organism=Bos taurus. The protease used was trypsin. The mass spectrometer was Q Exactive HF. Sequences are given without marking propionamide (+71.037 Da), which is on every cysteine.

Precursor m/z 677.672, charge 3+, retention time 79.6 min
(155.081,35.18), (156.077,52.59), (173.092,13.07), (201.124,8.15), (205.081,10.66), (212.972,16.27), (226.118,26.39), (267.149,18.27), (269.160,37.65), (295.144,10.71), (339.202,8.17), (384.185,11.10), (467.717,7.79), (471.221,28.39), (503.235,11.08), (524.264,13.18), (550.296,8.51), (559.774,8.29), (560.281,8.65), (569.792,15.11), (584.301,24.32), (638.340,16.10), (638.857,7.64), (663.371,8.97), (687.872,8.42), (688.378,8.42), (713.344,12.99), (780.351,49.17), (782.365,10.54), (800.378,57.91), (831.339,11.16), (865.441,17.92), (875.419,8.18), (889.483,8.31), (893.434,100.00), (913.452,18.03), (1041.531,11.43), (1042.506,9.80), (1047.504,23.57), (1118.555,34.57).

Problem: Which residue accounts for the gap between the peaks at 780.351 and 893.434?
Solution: The step is 113.083; leucine or isoleucine (L/I) has residue mass 113.084 and matches it.

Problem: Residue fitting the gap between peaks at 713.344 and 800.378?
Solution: The gap equals 87.034 and corresponds to serine (S), which has a residue mass of 87.032.

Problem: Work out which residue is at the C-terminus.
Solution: H, that is, histidine.

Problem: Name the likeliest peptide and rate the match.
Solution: AVEHLDDLPGALSELSDLH
Conf.: 99%

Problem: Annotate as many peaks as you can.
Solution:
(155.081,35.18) [PG internal], (156.077,52.59) [y1], (173.092,13.07) [none], (201.124,8.15) [LS internal], (205.081,10.66) [none], (212.972,16.27) [none], (226.118,26.39) [PGA internal], (267.149,18.27) [none], (269.160,37.65) [y2], (295.144,10.71) [none], (339.202,8.17) [LPGA internal], (384.185,11.10) [y3], (467.717,7.79) [none], (471.221,28.39) [y4], (503.235,11.08) [none], (524.264,13.18) [b10^2+], (550.296,8.51) [b5], (559.774,8.29) [b11^2+], (560.281,8.65) [none], (569.792,15.11) [y11^2+], (584.301,24.32) [y5], (638.340,16.10) [none], (638.857,7.64) [none], (663.371,8.97) [none], (687.872,8.42) [none], (688.378,8.42) [none], (713.344,12.99) [y6], (780.351,49.17) [b7], (782.365,10.54) [y7-H2O], (800.378,57.91) [y7], (831.339,11.16) [none], (865.441,17.92) [a8], (875.419,8.18) [b8-H2O], (889.483,8.31) [none], (893.434,100.00) [b8], (913.452,18.03) [y8], (1041.531,11.43) [y10], (1042.506,9.80) [none], (1047.504,23.57) [b10], (1118.555,34.57) [b11].

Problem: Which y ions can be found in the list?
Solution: y1, y2, y3, y4, y5, y6, y7, y8, y10 and y11.

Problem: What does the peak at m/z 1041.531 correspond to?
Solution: The signal at m/z 1041.531 is annotated y10: the last 10 residues (GALSELSDLH), charge 1+.